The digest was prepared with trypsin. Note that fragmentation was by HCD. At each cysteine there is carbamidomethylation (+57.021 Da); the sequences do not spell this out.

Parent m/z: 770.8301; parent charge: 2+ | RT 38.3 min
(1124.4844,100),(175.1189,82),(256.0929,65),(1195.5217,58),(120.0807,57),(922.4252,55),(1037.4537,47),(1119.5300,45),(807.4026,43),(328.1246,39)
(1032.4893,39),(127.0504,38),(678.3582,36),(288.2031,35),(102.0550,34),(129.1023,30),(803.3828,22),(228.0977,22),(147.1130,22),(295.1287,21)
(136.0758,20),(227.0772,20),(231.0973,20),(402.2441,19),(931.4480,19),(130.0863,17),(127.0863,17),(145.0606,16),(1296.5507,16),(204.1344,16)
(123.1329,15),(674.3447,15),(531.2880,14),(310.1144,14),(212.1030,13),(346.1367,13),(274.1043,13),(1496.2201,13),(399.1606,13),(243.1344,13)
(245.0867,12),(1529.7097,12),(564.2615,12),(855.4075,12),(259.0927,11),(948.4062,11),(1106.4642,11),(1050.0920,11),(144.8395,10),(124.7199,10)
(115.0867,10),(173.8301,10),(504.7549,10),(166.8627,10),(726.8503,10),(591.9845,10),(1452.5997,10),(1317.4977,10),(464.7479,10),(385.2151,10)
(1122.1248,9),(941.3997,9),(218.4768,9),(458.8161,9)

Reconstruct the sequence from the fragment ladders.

With m/z 770.8301 and charge 2+, the precursor has a neutral mass of 1539.646 Da.

From the C-terminus, the y series, with water plus one proton (19.018) as its origin:
y1 175.1189: +156.1011 = R
y2 288.2031: +113.0842 = L/I
y3 402.2441: +114.0410 = N
y4 531.2880: +129.0439 = E
y5 678.3582: +147.0702 = F
y6 807.4026: +129.0444 = E
y7 922.4252: +115.0226 = D
y8 1037.4537: +115.0285 = D
y9 1124.4844: +87.0307 = S
y10 1195.5217: +71.0373 = A
Interval from the last y ion to the full peptide (MH+): 345.13 = a stretch of undetermined residues

Reading the b ions from the N-terminus, with a proton (1.007) as the start:
b? 245.0867: +244.0794 = a gap that fits D + E, or M(+15.99) + P (order open)
b? 346.1367: +101.0500 = T

Putting the steps together: (244.0794 Da)TASDDEFENLR. This is not a full sequence. L = Leu or Ile.

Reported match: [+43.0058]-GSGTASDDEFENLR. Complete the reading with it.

244.0794 = [+43.0058]-GSG (calculated 244.081)
Calculated mass 1539.644 Da; observed 1539.646 Da.

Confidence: high
Marked peaks: 175.12 -> y1+ | 288.20 -> y2+ | 402.24 -> y3+ | 531.29 -> y4+ | 678.36 -> y5+ | 807.40 -> y6+ | 922.43 -> y7+ | 1037.45 -> y8+ | 1124.48 -> y9+ | 1195.52 -> y10+ | 245.09 -> b3+ | 346.14 -> b4+ | 385.22 -> y3-NH3+ | 1106.46 -> y9-H2O+ | 227.08 -> b3-H2O+ | 328.12 -> b4-H2O+ | 399.16 -> b5-H2O+ | 127.05 -> SG-H2O internal | 145.06 -> SG internal | 256.09 -> ASD-H2O internal | 274.10 -> ASD internal | 102.06 -> imm. E | 120.08 -> imm. F